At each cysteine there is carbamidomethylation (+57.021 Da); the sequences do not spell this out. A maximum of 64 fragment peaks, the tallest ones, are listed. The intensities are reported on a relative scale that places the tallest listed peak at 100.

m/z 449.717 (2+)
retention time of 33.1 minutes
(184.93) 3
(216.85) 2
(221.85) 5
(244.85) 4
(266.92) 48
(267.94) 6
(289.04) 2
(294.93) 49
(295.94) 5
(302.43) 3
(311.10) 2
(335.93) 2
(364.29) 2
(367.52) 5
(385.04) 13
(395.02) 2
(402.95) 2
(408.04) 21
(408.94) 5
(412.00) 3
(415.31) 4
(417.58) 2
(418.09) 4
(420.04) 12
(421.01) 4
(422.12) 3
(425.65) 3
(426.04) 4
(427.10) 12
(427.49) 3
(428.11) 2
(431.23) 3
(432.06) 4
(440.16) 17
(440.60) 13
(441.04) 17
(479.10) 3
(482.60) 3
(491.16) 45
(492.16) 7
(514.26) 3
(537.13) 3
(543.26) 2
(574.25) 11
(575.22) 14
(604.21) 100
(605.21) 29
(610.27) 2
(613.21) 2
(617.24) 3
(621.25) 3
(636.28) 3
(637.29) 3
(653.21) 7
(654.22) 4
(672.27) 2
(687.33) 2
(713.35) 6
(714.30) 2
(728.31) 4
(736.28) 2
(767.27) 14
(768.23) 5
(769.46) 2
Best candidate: MYIAMNR
Confidence in the match: 99%
Modifications: none
Molecular formula: C38H63N11O10S2
Bonds covered: 5 of 6
Order taken from the database: N6-R7
Matched peaks: a2 = 266.92, y2 = 289.04, b2 = 294.93, b3 = 408.04, b3 M+1 = 408.94, y3 = 420.04, y3 M+1 = 421.01, parent-H2O(2+) = 440.60, b4 = 479.10, y4 = 491.16, y4 M+1 = 492.16, y5 = 604.21, y5 M+1 = 605.21, b5 = 610.27, y6 = 767.27, y6 M+1 = 768.23

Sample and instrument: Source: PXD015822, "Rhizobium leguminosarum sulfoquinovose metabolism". Species of origin: Rhizobium cf. leguminosarum. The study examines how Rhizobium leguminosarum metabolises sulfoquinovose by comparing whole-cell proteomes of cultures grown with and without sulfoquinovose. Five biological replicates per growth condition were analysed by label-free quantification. The protease used was trypsin. Peptides were fragmented with CID and the spectra were recorded on LTQ Orbitrap Elite. The fragment scans are low resolution (about ±0.5 m/z).